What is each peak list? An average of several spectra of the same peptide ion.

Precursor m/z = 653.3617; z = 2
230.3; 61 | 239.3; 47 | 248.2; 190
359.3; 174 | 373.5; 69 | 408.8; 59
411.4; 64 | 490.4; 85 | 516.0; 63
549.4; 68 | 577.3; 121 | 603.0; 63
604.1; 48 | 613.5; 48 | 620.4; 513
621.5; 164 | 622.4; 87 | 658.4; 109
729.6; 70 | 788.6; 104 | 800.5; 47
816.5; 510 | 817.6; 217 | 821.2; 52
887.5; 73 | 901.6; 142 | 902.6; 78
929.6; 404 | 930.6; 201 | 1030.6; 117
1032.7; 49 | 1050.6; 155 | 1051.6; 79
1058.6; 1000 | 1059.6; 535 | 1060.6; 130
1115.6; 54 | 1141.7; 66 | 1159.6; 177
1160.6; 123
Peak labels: 230.3 is y2-H2O | 239.3 is b2-NH3 | 248.2 is y2 | 359.3 is y3-H2O | 408.8 is b8++ | 490.4 is y4 | 549.4 is a5 | 577.3 is b5 | 620.4 is a6 | 658.4 is y6 | 729.6 is y7 | 800.5 is y8 | 816.5 is b8 | 817.6 is b8 M+1 | 887.5 is y9 | 901.6 is a9 | 929.6 is b9 | 930.6 is b9 M+1 | 1030.6 is a10 | 1032.7 is y10-H2O | 1050.6 is y10 | 1051.6 is y10 M+1 | 1058.6 is b10 | 1059.6 is b10 M+1 | 1141.7 is b11-H2O | 1159.6 is b11 | 1160.6 is b11 M+1
Likeliest peptide: VRYSAAPALETK
Probability: 0.99
Modified residues: none
Molecular formula: C58H96N16O18
Matched intensity: 84%
Bonds covered: 9 of 11
Organism: Schizosaccharomyces pombe
Stretches of unproven order: V1-R2, P7-A8

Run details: This sample is of Schizosaccharomyces pombe origin. The fragmentation method was CID. Expect fragment mass errors of up to 0.5 m/z.